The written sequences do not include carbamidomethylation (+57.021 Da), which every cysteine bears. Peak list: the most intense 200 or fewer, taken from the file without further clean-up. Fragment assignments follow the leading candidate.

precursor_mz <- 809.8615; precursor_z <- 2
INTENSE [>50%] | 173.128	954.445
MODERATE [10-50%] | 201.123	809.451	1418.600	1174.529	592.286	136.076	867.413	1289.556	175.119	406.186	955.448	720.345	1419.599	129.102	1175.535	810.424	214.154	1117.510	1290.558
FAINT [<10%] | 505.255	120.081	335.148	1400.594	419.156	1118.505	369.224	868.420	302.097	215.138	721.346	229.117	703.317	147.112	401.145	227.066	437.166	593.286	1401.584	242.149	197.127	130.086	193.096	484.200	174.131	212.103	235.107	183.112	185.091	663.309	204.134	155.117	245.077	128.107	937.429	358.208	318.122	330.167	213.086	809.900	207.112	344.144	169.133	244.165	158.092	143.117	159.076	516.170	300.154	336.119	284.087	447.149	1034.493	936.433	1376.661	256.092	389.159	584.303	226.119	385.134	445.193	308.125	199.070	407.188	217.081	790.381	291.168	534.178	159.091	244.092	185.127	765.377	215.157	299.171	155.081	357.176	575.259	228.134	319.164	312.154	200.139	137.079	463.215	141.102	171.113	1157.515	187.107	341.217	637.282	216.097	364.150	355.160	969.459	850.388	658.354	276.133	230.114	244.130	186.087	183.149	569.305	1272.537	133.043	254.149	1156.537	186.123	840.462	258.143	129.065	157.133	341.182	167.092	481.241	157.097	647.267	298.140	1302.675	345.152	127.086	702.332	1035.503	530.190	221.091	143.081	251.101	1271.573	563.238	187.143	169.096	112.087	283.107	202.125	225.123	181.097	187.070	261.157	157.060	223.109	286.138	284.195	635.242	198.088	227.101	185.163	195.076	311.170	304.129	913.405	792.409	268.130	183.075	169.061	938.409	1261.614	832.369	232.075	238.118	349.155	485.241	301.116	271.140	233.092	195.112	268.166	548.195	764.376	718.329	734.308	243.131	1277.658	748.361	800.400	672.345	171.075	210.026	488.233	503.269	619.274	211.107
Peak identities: [(175.12, "y1"), (335.15, "y2"), (406.19, "y3"), (505.26, "y4"), (592.29, "y5"), (720.35, "y6"), (867.41, "y7"), (954.45, "y8"), (1117.51, "y9"), (1174.53, "y10"), (1289.56, "y11"), (1418.60, "y12"), (201.12, "b2"), (330.17, "b3"), (445.19, "b4"), (158.09, "y1-NH3"), (318.12, "y2-NH3"), (389.16, "y3-NH3"), (488.23, "y4-NH3"), (575.26, "y5-NH3"), (702.33, "y6-H2O"), (703.32, "y6-NH3"), (850.39, "y7-NH3"), (936.43, "y8-H2O"), (1272.54, "y11-NH3"), (1400.59, "y12-H2O"), (183.11, "b2-H2O"), (312.15, "b3-H2O"), (484.20, "b5-H2O"), (647.27, "b6-H2O"), (173.13, "a2"), (143.12, "int VA-CO"), (169.10, "int SV-H2O"), (171.11, "int VA"), (187.11, "int SV"), (193.10, "int GY-CO"), (198.09, "int QS-H2O"), (207.11, "int SF-CO"), (211.11, "int VE-H2O"), (216.10, "int QS"), (217.08, "int ED-CO"), (221.09, "int GY"), (223.11, "int YS-CO"), (227.07, "int ED-H2O"), (229.12, "int VE"), (232.08, "int AC"), (233.09, "int YS-H2O"), (235.11, "int SF"), (245.08, "int ED"), (251.10, "int YS"), (258.14, "int SVA"), (276.13, "int FQ"), (284.09, "int EDG-H2O"), (302.10, "int EDG"), (308.13, "int GYS"), (336.12, "int DGY"), (344.14, "int VED"), (112.09, "imm R-NH3"), (120.08, "imm F"), (133.04, "imm C(cam)"), (136.08, "imm Y"), (137.08, "imm Y M+1"), (174.13, "a2 M+1"), (202.13, "b2 M+1"), (407.19, "y3 M+1"), (593.29, "y5 M+1"), (721.35, "y6 M+1"), (868.42, "y7 M+1"), (955.45, "y8 M+1"), (1118.51, "y9 M+1"), (1175.54, "y10 M+1"), (1290.56, "y11 M+1"), (1419.60, "y12 M+1")]
Possible sequences:
- TVEDGYSFQSVACR	0.99
PTMs: only the fixed ones | Elemental formula: C68H103N19O25S | Precursor mass error: -0.5 ppm | Share of listed intensity explained: 69% | Bonds covered: 12 of 13 | Species: Phaeodactylum tricornutum | Order not shown by the fragments: T1-V2

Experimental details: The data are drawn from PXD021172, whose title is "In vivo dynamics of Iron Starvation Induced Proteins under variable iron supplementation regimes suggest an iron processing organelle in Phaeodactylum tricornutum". This sample is of Phaeodactylum tricornutum origin. Conditions of this sample: material: cells. Enzyme: trypsin. The peptides were measured on Q Exactive Plus.